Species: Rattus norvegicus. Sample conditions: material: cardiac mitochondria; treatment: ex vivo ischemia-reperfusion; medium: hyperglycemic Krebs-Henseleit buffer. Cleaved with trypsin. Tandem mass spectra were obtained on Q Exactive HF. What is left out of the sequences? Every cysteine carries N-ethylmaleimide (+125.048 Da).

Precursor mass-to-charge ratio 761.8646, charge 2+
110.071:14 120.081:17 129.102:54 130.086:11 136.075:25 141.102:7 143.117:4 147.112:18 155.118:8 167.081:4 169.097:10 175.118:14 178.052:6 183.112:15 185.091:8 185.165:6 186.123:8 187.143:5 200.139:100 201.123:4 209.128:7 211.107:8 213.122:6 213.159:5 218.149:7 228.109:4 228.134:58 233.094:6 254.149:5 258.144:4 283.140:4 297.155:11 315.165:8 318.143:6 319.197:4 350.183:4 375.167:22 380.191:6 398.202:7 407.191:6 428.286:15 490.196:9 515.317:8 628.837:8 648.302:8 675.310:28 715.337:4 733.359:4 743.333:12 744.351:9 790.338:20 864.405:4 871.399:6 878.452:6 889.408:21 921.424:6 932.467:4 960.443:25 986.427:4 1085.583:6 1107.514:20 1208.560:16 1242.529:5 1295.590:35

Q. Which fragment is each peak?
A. 147.112 y1 +K | 375.167 y2 +C | 490.196 y3 +D | 675.310 y5 +GK | 790.338 y6 +D | 889.408 y7 +V | 960.443 y8 +A | 1107.514 y9 +F | 1208.560 y10 +T | 1295.590 y11 +S | 648.302 y11++ | 228.134 b2 +NL | 315.165 b3 +S | 129.102 y1-H2O | 130.086 y1-NH3 | 871.399 y7-H2O | 211.107 b2-NH3 | 297.155 b3-H2O | 398.202 b4-H2O | 200.139 a2 | 183.112 int. LS-H2O | 186.123 int. GK | 201.123 int. LS | 407.191 int. STFA | 120.081 imm. F

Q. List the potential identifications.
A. {"NLSTFAVDGKDCK": "99%"}

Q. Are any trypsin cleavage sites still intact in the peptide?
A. 1, located after K10.

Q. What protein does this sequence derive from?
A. ES1 protein homolog, mitochondrial (P56571), residues 140 to 152 (not unique: other genes encoding it, 1).